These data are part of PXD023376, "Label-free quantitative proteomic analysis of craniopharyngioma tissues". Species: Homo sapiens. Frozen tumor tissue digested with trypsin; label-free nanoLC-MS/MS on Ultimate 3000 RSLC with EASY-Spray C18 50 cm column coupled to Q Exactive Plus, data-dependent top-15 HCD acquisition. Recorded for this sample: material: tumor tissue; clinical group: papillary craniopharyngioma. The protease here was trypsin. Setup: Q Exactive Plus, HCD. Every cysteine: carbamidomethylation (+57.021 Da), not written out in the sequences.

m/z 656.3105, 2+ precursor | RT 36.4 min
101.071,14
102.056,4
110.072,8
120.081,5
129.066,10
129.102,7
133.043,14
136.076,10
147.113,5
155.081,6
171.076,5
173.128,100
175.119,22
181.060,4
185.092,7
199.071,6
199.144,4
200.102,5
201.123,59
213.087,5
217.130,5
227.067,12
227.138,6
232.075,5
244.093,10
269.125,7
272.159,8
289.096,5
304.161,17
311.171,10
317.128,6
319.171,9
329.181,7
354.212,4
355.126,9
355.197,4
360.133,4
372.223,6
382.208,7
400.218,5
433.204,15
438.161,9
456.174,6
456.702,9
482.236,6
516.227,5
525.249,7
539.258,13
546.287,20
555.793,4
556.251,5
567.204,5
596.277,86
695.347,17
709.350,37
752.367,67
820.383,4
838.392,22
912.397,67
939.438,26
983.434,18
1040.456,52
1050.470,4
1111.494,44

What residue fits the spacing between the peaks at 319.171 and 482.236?
The two peaks differ by 163.065; this matches tyrosine (Y), residue mass 163.063.

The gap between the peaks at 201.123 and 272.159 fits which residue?
Observed 71.036, residue mass 71.037, matched to alanine (A).

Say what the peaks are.
175.119 y1; 319.171 y3; 482.236 y4; 539.258 y5; 596.277 y6; 695.347 y7; 752.367 y8; 912.397 y9; 456.702 y9(2+); 983.434 y10; 1040.456 y11; 1111.494 y12; 556.251 y12(2+); 201.123 b2; 272.159 b3; 329.181 b4; 400.218 b5; 1050.470 b12; 311.171 b4-H2O; 382.208 b5-H2O; 173.128 a2; 372.223 a5; 101.071 AG-CO internal; 129.066 AG internal; 200.102 AGA internal; 232.075 AC internal; 289.096 GAC internal; 317.128 CGV internal; 360.133 AGAC internal; 133.043 imm(C(cam)); 136.076 imm(Y)

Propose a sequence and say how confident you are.
SLAGACGVGGYGSR
Confidence: 0.99

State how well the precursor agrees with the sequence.
The theoretical m/z is 656.3091, which gives an error of +2.1 ppm.

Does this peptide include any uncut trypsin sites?
None were missed.

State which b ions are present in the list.
b2, b3, b4, b5 and b12.

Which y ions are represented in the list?
y1, y3, y4, y5, y6, y7, y8, y9, y10, y11 and y12.